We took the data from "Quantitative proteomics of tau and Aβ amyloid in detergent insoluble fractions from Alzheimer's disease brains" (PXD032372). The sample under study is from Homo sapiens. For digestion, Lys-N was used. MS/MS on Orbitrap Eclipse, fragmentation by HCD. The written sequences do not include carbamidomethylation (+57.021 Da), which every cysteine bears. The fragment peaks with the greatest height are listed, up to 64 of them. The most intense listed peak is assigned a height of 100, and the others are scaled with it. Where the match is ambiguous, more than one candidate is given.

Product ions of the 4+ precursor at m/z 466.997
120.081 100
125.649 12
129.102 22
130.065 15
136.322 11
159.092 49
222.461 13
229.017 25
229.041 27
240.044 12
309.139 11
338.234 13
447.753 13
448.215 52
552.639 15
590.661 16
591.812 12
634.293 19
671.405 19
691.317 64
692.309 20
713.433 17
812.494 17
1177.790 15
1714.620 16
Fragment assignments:
120.081 F immonium
159.092 W immonium
309.139 y5-NH3++
448.215 y4+
634.293 y5+
691.317 y6+
713.433 b6+
812.494 b7+
Peptide call: KRLDVTVQSFGWSDRA, 90%
Modifications: none; Chemical formula: C82H129N25O25; Monoisotopic mass: 1863.9591 Da; Matched intensity: 54%; Backbone bonds with an ion: 5 of 15; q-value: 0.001